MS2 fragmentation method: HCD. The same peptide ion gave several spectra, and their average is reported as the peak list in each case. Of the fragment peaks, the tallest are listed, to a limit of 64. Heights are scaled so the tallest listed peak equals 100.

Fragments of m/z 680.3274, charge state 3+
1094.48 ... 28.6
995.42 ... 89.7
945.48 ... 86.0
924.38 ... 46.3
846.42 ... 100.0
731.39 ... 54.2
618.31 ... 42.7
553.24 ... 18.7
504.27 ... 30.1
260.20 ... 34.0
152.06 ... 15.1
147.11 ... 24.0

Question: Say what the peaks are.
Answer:
y(1)	147.11
y(2)	260.20
y(4)	504.27
y(5)	618.31
y(6)	731.39
y(7)	846.42
y(8)	945.48
b(5)	553.24
b(9)	924.38
b(10)	995.42
b(11)	1094.48

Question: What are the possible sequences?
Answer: SEQHAQGADAVVDLNN(deam)ELK (85%); else SEQHAQGADAVVDLN(deam)NELK (15%)

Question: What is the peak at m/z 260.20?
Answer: Peak m/z 260.20 -> y(2): the last 2 residues (LK), charge 1+.

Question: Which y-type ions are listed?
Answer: y1, y2, y4, y5, y6, y7 and y8.

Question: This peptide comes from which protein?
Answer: Lysine--tRNA ligase (lysS, P0A8N3), residues 2 to 20.